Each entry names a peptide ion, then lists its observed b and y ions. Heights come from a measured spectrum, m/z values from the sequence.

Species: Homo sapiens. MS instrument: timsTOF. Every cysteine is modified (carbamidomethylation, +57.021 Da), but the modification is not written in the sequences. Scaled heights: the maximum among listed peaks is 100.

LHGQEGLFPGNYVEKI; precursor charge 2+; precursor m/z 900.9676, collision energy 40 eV
mz: 251.1503; rel_int: 71; label: b(2)
mz: 260.1969; rel_int: 50; label: y(2)
mz: 308.1717; rel_int: 58; label: b(3)
mz: 389.2395; rel_int: 46; label: y(3)
mz: 436.2303; rel_int: 57; label: b(4)
mz: 488.3079; rel_int: 26; label: y(4)
mz: 565.2729; rel_int: 82; label: b(5)
mz: 622.2944; rel_int: 54; label: b(6)
mz: 651.3712; rel_int: 36; label: y(5)
mz: 735.3784; rel_int: 100; label: b(7)
mz: 765.4141; rel_int: 32; label: y(6)
mz: 822.4356; rel_int: 59; label: y(7)
mz: 882.4468; rel_int: 71; label: b(8)
mz: 919.4883; rel_int: 97; label: y(8)
mz: 979.4996; rel_int: 37; label: b(9)
mz: 1066.5568; rel_int: 42; label: y(9)
mz: 1150.5640; rel_int: 30; label: b(11)
mz: 1236.6624; rel_int: 43; label: y(11)
mz: 1365.7048; rel_int: 26; label: y(12)
mz: 1412.6957; rel_int: 34; label: b(13)
mz: 1541.7383; rel_int: 38; label: b(14)
mz: 1550.7849; rel_int: 37; label: y(14)

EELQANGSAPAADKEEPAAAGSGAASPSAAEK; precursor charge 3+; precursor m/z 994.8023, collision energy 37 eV
mz: 500.2351; rel_int: 39; label: b(4)
mz: 571.2722; rel_int: 58; label: b(5)
mz: 602.3144; rel_int: 34; label: y(6)
mz: 671.8335; rel_int: 51; label: y(16)²⁺
mz: 685.3151; rel_int: 68; label: b(6)
mz: 689.3464; rel_int: 100; label: y(7)
mz: 760.3835; rel_int: 57; label: y(8)
mz: 820.8735; rel_int: 56; label: b(16)²⁺
mz: 829.3687; rel_int: 33; label: b(8)
mz: 831.4207; rel_int: 36; label: y(9)
mz: 869.4000; rel_int: 46; label: b(17)²⁺
mz: 888.4421; rel_int: 54; label: y(10)
mz: 900.4058; rel_int: 44; label: b(9)
mz: 922.4371; rel_int: 37; label: y(20)²⁺
mz: 940.4371; rel_int: 37; label: b(19)²⁺
mz: 957.9556; rel_int: 29; label: y(21)²⁺
mz: 975.9556; rel_int: 43; label: b(20)²⁺
mz: 997.4585; rel_int: 78; label: b(10)
mz: 1032.4956; rel_int: 17; label: y(12)
mz: 1042.0005; rel_int: 70; label: y(23)²⁺
mz: 1047.9823; rel_int: 25; label: b(22)²⁺
mz: 1077.5192; rel_int: 25; label: y(24)²⁺
mz: 1103.5327; rel_int: 27; label: y(13)
mz: 1121.0352; rel_int: 56; label: y(25)²⁺
mz: 1174.5698; rel_int: 30; label: y(14)
mz: 1191.0463; rel_int: 37; label: b(26)²⁺
mz: 1206.5673; rel_int: 29; label: y(27)²⁺
mz: 1306.1151; rel_int: 32; label: y(29)²⁺
mz: 1640.7399; rel_int: 28; label: b(16)

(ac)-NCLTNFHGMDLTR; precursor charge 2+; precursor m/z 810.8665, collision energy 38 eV
mz: 317.0914; rel_int: 39; label: b(2)
mz: 389.2507; rel_int: 89; label: y(3)
mz: 430.1755; rel_int: 50; label: b(3)
mz: 504.2776; rel_int: 23; label: y(4)
mz: 531.2231; rel_int: 100; label: b(4)
mz: 635.3181; rel_int: 37; label: y(5)
mz: 692.3396; rel_int: 100; label: y(6)
mz: 792.3345; rel_int: 83; label: b(6)
mz: 829.3985; rel_int: 46; label: y(7)
mz: 976.4669; rel_int: 65; label: y(8)
mz: 1090.5099; rel_int: 35; label: y(9)
mz: 1117.4553; rel_int: 32; label: b(9)
mz: 1191.5575; rel_int: 61; label: y(10)
mz: 1232.4823; rel_int: 62; label: b(10)

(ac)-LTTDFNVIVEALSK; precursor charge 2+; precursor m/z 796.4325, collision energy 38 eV
mz: 234.1448; rel_int: 71; label: y(2)
mz: 257.1496; rel_int: 61; label: b(2)
mz: 347.2289; rel_int: 75; label: y(3)
mz: 358.1973; rel_int: 34; label: b(3)
mz: 418.2660; rel_int: 51; label: y(4)
mz: 473.2242; rel_int: 96; label: b(4)
mz: 547.3086; rel_int: 23; label: y(5)
mz: 620.2926; rel_int: 32; label: b(5)
mz: 646.3770; rel_int: 68; label: y(6)
mz: 734.3356; rel_int: 55; label: b(6)
mz: 759.4611; rel_int: 100; label: y(7)
mz: 833.4040; rel_int: 68; label: b(7)
mz: 858.5295; rel_int: 26; label: y(8)
mz: 946.4880; rel_int: 16; label: b(8)
mz: 972.5724; rel_int: 39; label: y(9)
mz: 1045.5564; rel_int: 66; label: b(9)
mz: 1119.6409; rel_int: 59; label: y(10)
mz: 1174.5990; rel_int: 37; label: b(10)
mz: 1234.6677; rel_int: 75; label: y(11)
mz: 1245.6361; rel_int: 22; label: b(11)
mz: 1335.7155; rel_int: 18; label: y(12)
mz: 1358.7202; rel_int: 28; label: b(12)
mz: 1436.7632; rel_int: 24; label: y(13)

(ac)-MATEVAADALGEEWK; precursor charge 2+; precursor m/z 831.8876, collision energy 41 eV
mz: 245.0954; rel_int: 100; label: b(2)
mz: 333.1921; rel_int: 40; label: y(2)
mz: 346.1431; rel_int: 47; label: b(3)
mz: 462.2347; rel_int: 44; label: y(3)
mz: 475.1857; rel_int: 41; label: b(4)
mz: 574.2542; rel_int: 56; label: b(5)
mz: 591.2773; rel_int: 27; label: y(4)
mz: 645.2913; rel_int: 29; label: b(6)
mz: 648.2988; rel_int: 97; label: y(5)
mz: 716.3284; rel_int: 21; label: b(7)
mz: 761.3828; rel_int: 45; label: y(6)
mz: 831.3553; rel_int: 21; label: b(8)
mz: 832.4199; rel_int: 32; label: y(7)
mz: 902.3924; rel_int: 26; label: b(9)
mz: 947.4469; rel_int: 29; label: y(8)
mz: 1015.4765; rel_int: 23; label: b(10)
mz: 1018.4840; rel_int: 90; label: y(9)
mz: 1072.4979; rel_int: 16; label: b(11)
mz: 1089.5211; rel_int: 86; label: y(10)
mz: 1188.5895; rel_int: 37; label: y(11)
mz: 1201.5405; rel_int: 12; label: b(12)
mz: 1317.6321; rel_int: 36; label: y(12)
mz: 1330.5831; rel_int: 15; label: b(13)
mz: 1418.6798; rel_int: 23; label: y(13)

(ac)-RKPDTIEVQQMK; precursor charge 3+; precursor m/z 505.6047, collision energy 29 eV
mz: 270.1505; rel_int: 83; label: b(4)²⁺
mz: 406.2119; rel_int: 44; label: y(3)
mz: 438.2364; rel_int: 86; label: y(7)²⁺
mz: 441.7376; rel_int: 100; label: b(7)²⁺
mz: 491.2718; rel_int: 58; label: b(8)²⁺
mz: 534.2704; rel_int: 65; label: y(4)
mz: 539.2936; rel_int: 46; label: b(4)
mz: 555.3011; rel_int: 56; label: b(9)²⁺
mz: 619.3304; rel_int: 31; label: b(10)²⁺
mz: 633.3389; rel_int: 74; label: y(5)
mz: 640.3413; rel_int: 49; label: b(5)
mz: 684.8506; rel_int: 64; label: b(11)²⁺
mz: 753.4254; rel_int: 51; label: b(6)
mz: 762.3815; rel_int: 62; label: y(6)
mz: 875.4655; rel_int: 48; label: y(7)
mz: 882.4680; rel_int: 48; label: b(7)
mz: 976.5132; rel_int: 28; label: y(8)
mz: 981.5364; rel_int: 29; label: b(8)
mz: 1109.5950; rel_int: 27; label: b(9)
mz: 1188.5929; rel_int: 20; label: y(10)

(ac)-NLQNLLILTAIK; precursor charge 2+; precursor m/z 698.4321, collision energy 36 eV
mz: 331.2340; rel_int: 23; label: y(3)
mz: 398.2034; rel_int: 72; label: b(3)
mz: 432.2816; rel_int: 32; label: y(4)
mz: 512.2463; rel_int: 34; label: b(4)
mz: 545.3657; rel_int: 53; label: y(5)
mz: 625.3304; rel_int: 77; label: b(5)
mz: 658.4498; rel_int: 34; label: y(6)
mz: 738.4145; rel_int: 52; label: b(6)
mz: 771.5339; rel_int: 40; label: y(7)
mz: 884.6179; rel_int: 100; label: y(8)
mz: 998.6608; rel_int: 64; label: y(9)
mz: 1126.7195; rel_int: 40; label: y(10)

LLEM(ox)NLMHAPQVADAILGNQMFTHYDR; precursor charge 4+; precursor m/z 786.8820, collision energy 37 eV
mz: 227.1754; rel_int: 20; label: b(2)
mz: 290.1459; rel_int: 27; label: y(2)
mz: 356.2180; rel_int: 32; label: b(3)
mz: 453.2092; rel_int: 31; label: y(3)
mz: 485.2160; rel_int: 13; label: y(7)²⁺
mz: 499.7435; rel_int: 48; label: b(8)²⁺
mz: 535.2621; rel_int: 57; label: b(9)²⁺
mz: 549.2453; rel_int: 100; label: y(8)²⁺
mz: 590.2681; rel_int: 21; label: y(4)
mz: 606.2667; rel_int: 16; label: y(9)²⁺
mz: 617.2963; rel_int: 34; label: b(5)
mz: 634.7775; rel_int: 73; label: y(10)²⁺
mz: 647.8177; rel_int: 36; label: b(11)²⁺
mz: 691.3158; rel_int: 45; label: y(5)
mz: 691.3195; rel_int: 71; label: y(11)²⁺
mz: 697.3520; rel_int: 48; label: b(12)²⁺
mz: 730.3804; rel_int: 39; label: b(6)
mz: 783.3801; rel_int: 25; label: y(13)²⁺
mz: 790.3840; rel_int: 49; label: b(14)²⁺
mz: 825.9025; rel_int: 26; label: b(15)²⁺
mz: 838.3842; rel_int: 47; label: y(6)
mz: 840.8936; rel_int: 52; label: y(14)²⁺
mz: 861.4209; rel_int: 18; label: b(7)
mz: 876.4121; rel_int: 74; label: y(15)²⁺
mz: 925.9464; rel_int: 39; label: y(16)²⁺
mz: 938.9866; rel_int: 22; label: b(17)²⁺
mz: 967.4974; rel_int: 44; label: b(18)²⁺
mz: 969.4247; rel_int: 35; label: y(7)
mz: 989.9756; rel_int: 23; label: y(17)²⁺
mz: 998.4798; rel_int: 18; label: b(8)
mz: 1038.5020; rel_int: 40; label: y(18)²⁺
mz: 1069.5168; rel_int: 51; label: b(9)
mz: 1088.5481; rel_int: 45; label: b(20)²⁺
mz: 1097.4833; rel_int: 23; label: y(8)
mz: 1142.5500; rel_int: 22; label: y(20)²⁺
mz: 1211.5262; rel_int: 13; label: y(9)
mz: 1268.5477; rel_int: 19; label: y(10)
mz: 1294.6283; rel_int: 28; label: b(11)
mz: 1381.6317; rel_int: 22; label: y(11)
mz: 1393.6967; rel_int: 23; label: b(12)

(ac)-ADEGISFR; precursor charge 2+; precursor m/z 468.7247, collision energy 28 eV
mz: 229.0819; rel_int: 19; label: b(2)
mz: 322.1874; rel_int: 11; label: y(2)
mz: 358.1245; rel_int: 22; label: b(3)
mz: 409.2194; rel_int: 100; label: y(3)
mz: 415.1460; rel_int: 18; label: b(4)
mz: 522.3035; rel_int: 37; label: y(4)
mz: 579.3250; rel_int: 94; label: y(5)
mz: 708.3675; rel_int: 91; label: y(6)
mz: 823.3945; rel_int: 41; label: y(7)

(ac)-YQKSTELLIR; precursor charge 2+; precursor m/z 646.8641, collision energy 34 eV
mz: 288.2030; rel_int: 22; label: y(2)
mz: 401.2871; rel_int: 32; label: y(3)
mz: 462.2347; rel_int: 95; label: b(3)
mz: 514.3712; rel_int: 35; label: y(4)
mz: 549.2667; rel_int: 18; label: b(4)
mz: 643.4138; rel_int: 29; label: y(5)
mz: 744.4614; rel_int: 82; label: y(6)
mz: 779.3570; rel_int: 17; label: b(6)
mz: 831.4935; rel_int: 100; label: y(7)
mz: 1118.6093; rel_int: 12; label: b(9)

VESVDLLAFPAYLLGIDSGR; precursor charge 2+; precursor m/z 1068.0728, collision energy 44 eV
mz: 229.1183; rel_int: 20; label: b(2)
mz: 316.1503; rel_int: 29; label: b(3)
mz: 319.1725; rel_int: 35; label: y(3)
mz: 415.2187; rel_int: 34; label: b(4)
mz: 434.1994; rel_int: 21; label: y(4)
mz: 530.2457; rel_int: 24; label: b(5)
mz: 547.2834; rel_int: 22; label: y(5)
mz: 604.3049; rel_int: 22; label: y(6)
mz: 643.3297; rel_int: 34; label: b(6)
mz: 717.3890; rel_int: 33; label: y(7)
mz: 756.4138; rel_int: 37; label: b(7)
mz: 827.4509; rel_int: 31; label: b(8)
mz: 830.4730; rel_int: 24; label: y(8)
mz: 974.5193; rel_int: 46; label: b(9)
mz: 993.5364; rel_int: 13; label: y(9)
mz: 1064.5735; rel_int: 26; label: y(10)
mz: 1071.5721; rel_int: 30; label: b(10)
mz: 1142.6093; rel_int: 14; label: b(11)
mz: 1161.6262; rel_int: 100; label: y(11)
mz: 1305.6725; rel_int: 16; label: b(12)
mz: 1308.6947; rel_int: 10; label: y(12)
mz: 1379.7318; rel_int: 38; label: y(13)
mz: 1418.7566; rel_int: 13; label: b(13)
mz: 1492.8158; rel_int: 21; label: y(14)
mz: 1531.8407; rel_int: 23; label: b(14)
mz: 1605.8999; rel_int: 12; label: y(15)

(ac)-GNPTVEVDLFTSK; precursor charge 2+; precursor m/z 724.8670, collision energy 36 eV
mz: 214.0822; rel_int: 32; label: b(2)
mz: 234.1448; rel_int: 100; label: y(2)
mz: 311.1350; rel_int: 93; label: b(3)
mz: 335.1925; rel_int: 55; label: y(3)
mz: 412.1827; rel_int: 58; label: b(4)
mz: 482.2609; rel_int: 71; label: y(4)
mz: 511.2511; rel_int: 71; label: b(5)
mz: 595.3450; rel_int: 94; label: y(5)
mz: 640.2937; rel_int: 60; label: b(6)
mz: 710.3719; rel_int: 79; label: y(6)
mz: 739.3621; rel_int: 58; label: b(7)
mz: 809.4404; rel_int: 94; label: y(7)
mz: 938.4829; rel_int: 84; label: y(8)
mz: 1037.5514; rel_int: 76; label: y(9)
mz: 1138.5990; rel_int: 37; label: y(10)
mz: 1235.6519; rel_int: 34; label: y(11)